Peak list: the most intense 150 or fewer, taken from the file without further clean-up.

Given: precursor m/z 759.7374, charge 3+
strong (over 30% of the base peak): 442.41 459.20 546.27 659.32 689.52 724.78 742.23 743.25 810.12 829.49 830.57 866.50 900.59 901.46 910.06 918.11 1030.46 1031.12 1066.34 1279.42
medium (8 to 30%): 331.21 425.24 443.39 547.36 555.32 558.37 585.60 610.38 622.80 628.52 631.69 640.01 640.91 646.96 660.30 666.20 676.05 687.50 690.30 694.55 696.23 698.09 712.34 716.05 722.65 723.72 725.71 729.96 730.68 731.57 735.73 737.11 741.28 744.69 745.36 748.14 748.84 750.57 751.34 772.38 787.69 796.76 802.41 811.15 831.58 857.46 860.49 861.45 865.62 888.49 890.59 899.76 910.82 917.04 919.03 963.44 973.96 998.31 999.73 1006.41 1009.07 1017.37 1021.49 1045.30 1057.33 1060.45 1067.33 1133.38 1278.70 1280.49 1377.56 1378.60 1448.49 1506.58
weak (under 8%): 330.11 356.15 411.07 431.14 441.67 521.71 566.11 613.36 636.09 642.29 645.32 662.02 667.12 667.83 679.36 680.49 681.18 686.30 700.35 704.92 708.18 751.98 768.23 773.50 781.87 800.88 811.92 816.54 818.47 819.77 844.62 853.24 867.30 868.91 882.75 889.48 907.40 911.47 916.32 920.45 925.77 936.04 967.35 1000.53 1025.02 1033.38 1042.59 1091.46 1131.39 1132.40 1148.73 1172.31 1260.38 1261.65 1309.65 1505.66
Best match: VETIDTTGAGDAFVAGILSQLAK
Probability: 0.99
Molecular formula: C100H165N25O35 | Calculated monoisotopic mass: 2276.1900 Da | Precursor mass error: +0.2 ppm | Explained intensity: 44% | Bond coverage: 16 of 22 | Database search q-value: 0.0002 | Source protein: fructokinase (KP509_06G039100, A0A8T2ULY2) | Species: Ceratopteris richardii | Precursor neutral mass: 2276.190 Da | Stretches of unproven order: V1-E2, T6-A9, G10-D11
Assignments: 810.12 is y17++ or b17++, 829.49 is y8, 546.27 is y5, 659.32 is b6 or y6, 689.52 is b14++, 918.11 is y19++, 1066.34 is b22++, 900.59 is y9, 866.50 is b18++, 724.78 is b15++, 1030.46 is b21++, 910.06 is b19++, 901.46 is y9 iso1, 830.57 is y8 iso1, 459.20 is y4, 772.38 is y7, 973.96 is b20++, 547.36 is y5 iso1, 1021.49 is b21-H2O++, 640.01 is b13++, 425.24 is b4-H2O, 331.21 is y3, 999.73 is y10, 1060.45 is b11, 888.49 is b9, 1377.56 is b14, 860.49 is y18++, 773.50 is y7 iso1, 1505.66 is b16, 1025.02 is y21++, 330.11 is b3, 889.48 is b9 iso1, 1131.39 is b12, 521.71 is b11-H2O++

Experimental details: The sample analysed here came from Ceratopteris richardii. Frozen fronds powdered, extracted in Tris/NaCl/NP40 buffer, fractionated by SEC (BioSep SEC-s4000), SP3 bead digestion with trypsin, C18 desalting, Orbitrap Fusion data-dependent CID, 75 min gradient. Conditions of this sample: run type: fraction series; material: frond extract; extract: native extract, size exclusion chromatography. The proteins underwent trypsin digestion. Instrument for these spectra: Orbitrap Fusion. Expect fragment mass errors of up to 0.5 m/z.